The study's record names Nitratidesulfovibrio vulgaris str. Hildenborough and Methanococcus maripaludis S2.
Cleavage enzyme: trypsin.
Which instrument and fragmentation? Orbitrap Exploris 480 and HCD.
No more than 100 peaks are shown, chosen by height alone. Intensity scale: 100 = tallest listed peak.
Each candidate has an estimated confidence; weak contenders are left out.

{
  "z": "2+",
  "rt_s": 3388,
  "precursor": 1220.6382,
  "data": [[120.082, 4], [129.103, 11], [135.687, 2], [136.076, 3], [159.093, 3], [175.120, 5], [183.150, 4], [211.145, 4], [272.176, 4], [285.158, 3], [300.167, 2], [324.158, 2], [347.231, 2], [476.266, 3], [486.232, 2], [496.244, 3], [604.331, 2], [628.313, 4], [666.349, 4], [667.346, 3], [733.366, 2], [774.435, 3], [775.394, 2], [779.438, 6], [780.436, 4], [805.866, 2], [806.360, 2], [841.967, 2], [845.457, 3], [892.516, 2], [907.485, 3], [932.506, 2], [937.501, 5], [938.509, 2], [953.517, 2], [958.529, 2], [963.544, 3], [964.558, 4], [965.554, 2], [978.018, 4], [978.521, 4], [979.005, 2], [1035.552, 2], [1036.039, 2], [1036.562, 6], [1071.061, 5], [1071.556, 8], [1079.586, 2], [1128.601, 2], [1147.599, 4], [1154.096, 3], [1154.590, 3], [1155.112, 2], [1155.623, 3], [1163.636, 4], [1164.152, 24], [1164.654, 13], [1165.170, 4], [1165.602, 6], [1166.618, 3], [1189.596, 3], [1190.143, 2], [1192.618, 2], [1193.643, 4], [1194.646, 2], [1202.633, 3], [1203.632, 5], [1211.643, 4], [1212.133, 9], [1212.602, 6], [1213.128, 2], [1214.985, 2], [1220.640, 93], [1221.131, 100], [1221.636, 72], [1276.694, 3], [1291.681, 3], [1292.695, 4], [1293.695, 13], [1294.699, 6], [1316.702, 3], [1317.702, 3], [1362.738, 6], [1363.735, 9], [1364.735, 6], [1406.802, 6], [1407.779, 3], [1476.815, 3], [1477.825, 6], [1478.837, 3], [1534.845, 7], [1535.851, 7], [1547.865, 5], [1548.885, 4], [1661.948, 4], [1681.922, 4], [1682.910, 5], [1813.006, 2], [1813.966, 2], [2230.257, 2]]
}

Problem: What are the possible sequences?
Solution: WLADAAMFGAIKEVYNAIGMLR [very strong]

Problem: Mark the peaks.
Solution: 175.120 [y1], 476.266 [y4], 774.435 [y7], 937.501 [y8], 1036.562 [y9], 1165.602 [y10], 1293.695 [y11], 1406.802 [y12], 1477.825 [y13], 1534.845 [y14], 1681.922 [y15], 978.018 [y18++], 1035.552 [y19++], 1071.061 [y20++], 300.167 [b2], 486.232 [b4], 628.313 [b6], 1147.599 [y10-H2O], 1276.694 [y11-NH3], 272.176 [a2], 1211.643 [prec-H2O++], 1212.133 [prec-NH3++], 1220.640 [prec++], 120.082 [imm. F], 136.076 [imm. Y], 159.093 [imm. W], 938.509 [y8 isotope], 978.521 [y18++ isotope], 1071.556 [y20++ isotope], 1294.699 [y11 isotope], 1478.837 [y13 isotope], 1535.851 [y14 isotope]

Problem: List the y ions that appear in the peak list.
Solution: y1, y4, y7, y8, y9, y10, y11, y12, y13, y14, y15, y18, y19 and y20.

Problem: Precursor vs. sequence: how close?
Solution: Expected m/z 1220.6294; deviation +7.2 ppm.

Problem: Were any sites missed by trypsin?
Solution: missed=1; after K12.